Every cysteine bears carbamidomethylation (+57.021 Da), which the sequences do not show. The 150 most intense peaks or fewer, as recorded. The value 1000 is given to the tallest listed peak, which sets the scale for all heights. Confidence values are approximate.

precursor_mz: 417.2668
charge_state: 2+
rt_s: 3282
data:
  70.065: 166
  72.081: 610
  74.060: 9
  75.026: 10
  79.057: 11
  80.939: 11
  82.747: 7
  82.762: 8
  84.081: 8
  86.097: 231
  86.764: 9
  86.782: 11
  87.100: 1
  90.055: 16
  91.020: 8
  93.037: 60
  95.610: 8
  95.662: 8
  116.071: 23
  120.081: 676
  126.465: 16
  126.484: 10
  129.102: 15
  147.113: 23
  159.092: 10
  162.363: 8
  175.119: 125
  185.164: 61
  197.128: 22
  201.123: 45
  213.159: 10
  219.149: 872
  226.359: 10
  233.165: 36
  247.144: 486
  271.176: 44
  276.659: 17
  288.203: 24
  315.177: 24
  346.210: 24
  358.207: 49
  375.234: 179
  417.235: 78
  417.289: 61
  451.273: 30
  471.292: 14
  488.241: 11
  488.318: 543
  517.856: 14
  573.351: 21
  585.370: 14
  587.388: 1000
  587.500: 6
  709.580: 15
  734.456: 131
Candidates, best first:
#1 VFVISLR (prob. 0.99)
Mods: none
Elemental formula: C40H68N10O9
Precursor mass error: +2.4 ppm
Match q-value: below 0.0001
Protein: ER membrane protein complex subunit 1 (SMACR_01299, A0A8S8ZUR7)
Stretches of unproven order: none
Assigned peaks: y1 at 175.119; y2 at 288.203; y3 at 375.234; y4 at 488.318; y5 at 587.388; y6 at 734.456; b2 at 247.144; b3 at 346.210; y2-NH3 at 271.176; y3-NH3 at 358.207; y4-NH3 at 471.292; a2 at 219.149; int VI-CO at 185.164; int IS at 201.123; int VI at 213.159; immonium V at 72.081; immonium L/I at 86.097; immonium F at 120.081; immonium L/I iso1 at 87.100

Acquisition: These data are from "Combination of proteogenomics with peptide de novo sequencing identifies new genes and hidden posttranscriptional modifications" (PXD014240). Sample: Sordaria macrospora. Experimental condition: strain: R19027 (wild type); genotype: wild type; genome: PRJNA391581; material: mycelium; time: 7 days; medium: BMM liquid medium; method: trypsin digestion, pH 8. Proteins were proteolysed with trypsin.